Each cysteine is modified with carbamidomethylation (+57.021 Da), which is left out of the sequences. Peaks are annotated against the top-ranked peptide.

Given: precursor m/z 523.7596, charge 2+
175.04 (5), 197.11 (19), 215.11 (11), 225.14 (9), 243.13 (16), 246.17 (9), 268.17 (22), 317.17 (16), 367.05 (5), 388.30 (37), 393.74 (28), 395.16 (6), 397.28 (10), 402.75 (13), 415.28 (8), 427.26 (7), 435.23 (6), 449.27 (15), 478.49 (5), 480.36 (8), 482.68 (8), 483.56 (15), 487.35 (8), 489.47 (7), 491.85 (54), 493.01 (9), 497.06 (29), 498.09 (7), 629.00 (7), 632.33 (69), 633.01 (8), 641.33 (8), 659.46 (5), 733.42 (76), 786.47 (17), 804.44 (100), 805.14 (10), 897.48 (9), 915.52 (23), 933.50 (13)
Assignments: 175.04 = y1, 246.17 = y2, 317.17 = y3, 388.30 = y4, 632.33 = y6, 733.42 = y7, 804.44 = y8, 402.75 = y8^2+, 933.50 = y9, 243.13 = b2, 415.28 = b4, 659.46 = b6, 786.47 = y8-H2O, 393.74 = y8-H2O^2+, 915.52 = y9-H2O, 225.14 = b2-H2O, 397.28 = b4-H2O, 641.33 = b6-H2O, 215.11 = a2
Assignment: LT[Formyl]ATEDAAAR 65% / [Formyl]-LTATEDAAAR 25%
The site of the modification is ambiguous.
Observed mass: 1045.505 Da

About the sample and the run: Cleavage enzyme: trypsin. Fragment tolerance: 0.5 m/z.